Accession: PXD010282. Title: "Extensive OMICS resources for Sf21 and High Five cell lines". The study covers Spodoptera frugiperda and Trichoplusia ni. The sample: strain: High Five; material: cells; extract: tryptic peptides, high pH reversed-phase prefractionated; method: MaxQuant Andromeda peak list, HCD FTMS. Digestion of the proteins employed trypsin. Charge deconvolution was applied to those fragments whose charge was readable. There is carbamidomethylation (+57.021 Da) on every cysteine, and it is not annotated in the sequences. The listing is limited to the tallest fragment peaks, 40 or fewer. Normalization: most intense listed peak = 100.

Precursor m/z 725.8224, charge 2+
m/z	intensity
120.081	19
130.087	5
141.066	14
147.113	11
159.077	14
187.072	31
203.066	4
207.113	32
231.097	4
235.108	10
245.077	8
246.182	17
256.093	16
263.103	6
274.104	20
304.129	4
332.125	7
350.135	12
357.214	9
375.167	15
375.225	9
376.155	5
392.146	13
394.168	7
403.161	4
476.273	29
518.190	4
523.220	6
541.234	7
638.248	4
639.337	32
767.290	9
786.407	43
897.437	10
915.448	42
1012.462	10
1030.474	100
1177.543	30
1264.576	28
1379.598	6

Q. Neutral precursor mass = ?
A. Applying (m/z − 1.00728) × 2 yields 1449.630 Da.

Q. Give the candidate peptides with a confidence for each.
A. ADSFDEFYTEVK - very high

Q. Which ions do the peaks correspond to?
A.
ion	m/z
imm(F)	120.081
y(1)-NH3	130.087
y(1)	147.113
a(2)	159.077
b(2)	187.072
int. DS	203.066
int. SF-CO	207.113
int. TE	231.097
int. SF	235.108
int. DE	245.077
y(2)	246.182
b(3)-H2O	256.093
int. FD	263.103
b(3)	274.104
int. DSF-H2O	332.125
int. DSF	350.135
y(3)-H2O	357.214
y(3)	375.225
int. FDE	392.146
b(4)-H2O	403.161
y(4)	476.273
b(5)-H2O	518.190
int. EFYT	541.234
y(5)	639.337
y(6)	786.407
y(7)-H2O	897.437
y(7)	915.448
y(8)-H2O	1012.462
y(8)	1030.474
y(9)	1177.543
y(10)	1264.576
y(11)	1379.598

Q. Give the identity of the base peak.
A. The peak at m/z 1030.474 is the ion y(8), which here means the last 8 residues (DEFYTEVK), charge 1+.